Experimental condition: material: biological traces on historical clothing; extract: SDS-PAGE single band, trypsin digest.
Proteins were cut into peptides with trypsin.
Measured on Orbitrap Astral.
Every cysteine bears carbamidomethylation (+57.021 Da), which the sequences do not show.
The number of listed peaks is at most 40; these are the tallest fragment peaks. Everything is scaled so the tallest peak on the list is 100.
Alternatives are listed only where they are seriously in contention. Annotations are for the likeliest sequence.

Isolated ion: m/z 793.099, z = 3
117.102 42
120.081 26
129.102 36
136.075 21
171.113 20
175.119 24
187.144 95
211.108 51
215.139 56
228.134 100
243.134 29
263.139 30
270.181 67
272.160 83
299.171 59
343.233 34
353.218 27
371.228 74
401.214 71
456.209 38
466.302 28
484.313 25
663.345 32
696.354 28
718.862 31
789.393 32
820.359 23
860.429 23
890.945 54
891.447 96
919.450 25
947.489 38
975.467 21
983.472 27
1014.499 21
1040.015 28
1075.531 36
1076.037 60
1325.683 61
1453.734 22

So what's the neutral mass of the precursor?
2376.275 Da, where the mass equals 3 times (m/z − 1.00728).

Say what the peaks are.
175.119 [y1 +R], 401.214 [y3 +PE], 1014.499 [y8], 1325.683 [y11 +PLT], 663.345 [y11++], 1453.734 [y12 +Q], 890.945 [y15++ +PTE], 947.489 [y16++ +L], 215.139 [b2 +TL], 272.160 [b3 +G], 371.228 [b4 +V], 484.313 [b5 +I], 718.862 [y12-NH3++], 353.218 [b4-H2O], 466.302 [b5-H2O], 187.144 [a2], 343.233 [a4], 171.113 [internal LG], 270.181 [internal LGV], 456.209 [internal PTEQ], 120.081 [immonium F], 891.447 [y15++ 13C]

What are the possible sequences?
1. TLGVILPTEQPLTFETHVPER, 0.99

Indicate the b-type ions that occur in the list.
b2, b3, b4 and b5.

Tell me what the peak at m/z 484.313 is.
m/z 484.313, ion b5, the first 5 residues (TLGVI), charge 1+.

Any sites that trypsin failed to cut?
Missed cleavages: none.

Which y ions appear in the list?
y1, y3, y8, y11, y12, y15 and y16.